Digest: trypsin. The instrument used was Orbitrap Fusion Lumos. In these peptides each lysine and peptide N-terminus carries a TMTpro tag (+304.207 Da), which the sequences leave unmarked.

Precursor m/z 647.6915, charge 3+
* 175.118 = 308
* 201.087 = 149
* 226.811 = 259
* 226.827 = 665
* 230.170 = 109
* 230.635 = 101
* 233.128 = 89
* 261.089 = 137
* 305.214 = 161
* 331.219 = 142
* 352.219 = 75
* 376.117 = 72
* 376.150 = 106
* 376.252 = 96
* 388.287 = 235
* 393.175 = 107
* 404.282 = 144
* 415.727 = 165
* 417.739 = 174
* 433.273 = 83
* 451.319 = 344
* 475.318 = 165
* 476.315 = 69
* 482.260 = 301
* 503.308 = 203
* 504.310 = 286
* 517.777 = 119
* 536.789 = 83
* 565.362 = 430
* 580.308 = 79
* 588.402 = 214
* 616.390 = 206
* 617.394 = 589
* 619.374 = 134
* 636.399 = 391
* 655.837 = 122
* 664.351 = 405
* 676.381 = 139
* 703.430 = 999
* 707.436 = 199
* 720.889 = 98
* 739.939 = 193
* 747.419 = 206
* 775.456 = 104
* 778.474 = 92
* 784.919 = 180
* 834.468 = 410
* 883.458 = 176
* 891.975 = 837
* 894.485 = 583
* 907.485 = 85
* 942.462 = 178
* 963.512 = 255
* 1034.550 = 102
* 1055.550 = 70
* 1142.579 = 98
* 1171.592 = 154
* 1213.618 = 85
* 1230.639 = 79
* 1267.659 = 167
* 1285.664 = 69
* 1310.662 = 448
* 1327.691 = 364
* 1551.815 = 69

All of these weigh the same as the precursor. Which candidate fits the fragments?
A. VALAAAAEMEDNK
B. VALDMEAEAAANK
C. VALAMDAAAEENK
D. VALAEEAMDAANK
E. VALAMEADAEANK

Answer: B
Matched b and y ions per candidate: 5 for A, 12 for B, 6 for C, 7 for D and 6 for E.

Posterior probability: 99%
Interpreted peaks: y1 451.319 | y2 565.362 | y3 636.399 | y4 707.436 | y5 778.474 | b1 404.282 | b2 475.318 | b3 588.402 | b4 703.430 | b5 834.468 | b6 963.512 | b7 1034.550 | y3-NH3 619.374 | internal DME 376.117 | cleaved tag 305.214